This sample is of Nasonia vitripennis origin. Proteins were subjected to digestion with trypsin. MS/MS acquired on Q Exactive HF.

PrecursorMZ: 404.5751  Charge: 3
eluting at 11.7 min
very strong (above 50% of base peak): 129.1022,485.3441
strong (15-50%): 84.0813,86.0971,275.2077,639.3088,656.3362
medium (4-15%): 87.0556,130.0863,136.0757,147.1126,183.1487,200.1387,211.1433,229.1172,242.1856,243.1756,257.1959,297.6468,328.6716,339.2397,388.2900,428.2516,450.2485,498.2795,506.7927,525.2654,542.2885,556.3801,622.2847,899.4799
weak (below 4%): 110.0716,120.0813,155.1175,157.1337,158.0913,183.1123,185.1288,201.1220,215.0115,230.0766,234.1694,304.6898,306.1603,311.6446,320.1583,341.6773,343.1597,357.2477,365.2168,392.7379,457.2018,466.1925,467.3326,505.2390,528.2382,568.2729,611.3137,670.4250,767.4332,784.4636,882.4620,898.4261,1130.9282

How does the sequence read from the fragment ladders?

Taking the precursor at m/z 404.5751 with its charge of 3+, we get a neutral mass of 1210.703 Da.

y ions, from the C-terminus, starting at water plus a proton (19.018):
y1 147.1126: +128.0948 = K
y2 275.2077: +128.0951 = K
y3 388.2900: +113.0823 = L/I
y4 485.3441: +97.0541 = P
y5 556.3801: +71.0360 = A
y6 670.4250: +114.0449 = N
y7 784.4636: +114.0386 = N
Interval from the last y ion to the full peptide (MH+): 427.25 = an open gap

b ions in order from the N-terminus, measured from a proton (1.007):
b2 200.1387: +199.1314 = a gap, perhaps A + K
b4 428.2516: +228.1129 = a gap, perhaps D + L/I, or E + V, or M + P
b5 542.2885: +114.0369 = N
b6 656.3362: +114.0477 = N

Sequence with mass gaps: <gap 199.1314><gap 228.1129>NNAPLKK. L = Leu or Ile.

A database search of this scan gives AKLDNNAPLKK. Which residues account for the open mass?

199.1314: AK, 199.132 by calculation
228.1129: LD, 228.111 by calculation
Its calculated mass is 1210.703 Da, and the precursor gives 1210.703.

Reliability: 0.99
Fragment assignments:
- 129.1022: y1-H2O
- 485.3441: y4
- 84.0813: K-NH3 immonium
- 86.0971: L/I immonium
- 275.2077: y2
- 656.3362: b6
- 639.3088: b6-NH3
- 243.1756: y4++
- 87.0556: N immonium
- 147.1126: y1
- 328.6716: b6++
- 183.1487: internal-PL-CO
- 339.2397: internal-PLK
- 211.1433: internal-PL
- 556.3801: y5
- 506.7927: y9++
- 542.2885: b5
- 200.1387: b2
- 130.0863: y1-NH3
- 388.2900: y3
- 242.1856: internal-KL
- 525.2654: b5-NH3
- 229.1172: internal-LD
- 257.1959: y2-H2O
- 428.2516: b4
- 498.2795: y9-NH3++
- 450.2485: y8++
- 320.1583: b6-NH3++
- 784.4636: y7
- 882.4620: y8-NH3
- 392.7379: y7++
- 767.4332: y7-NH3
- 183.1123: b2-NH3
- 457.2018: internal-LDNN
- 201.1220: internal-LD-CO
- 467.3326: y4-H2O
- 670.4250: y6
- 230.0766: internal-DN
- 343.1597: internal-LDN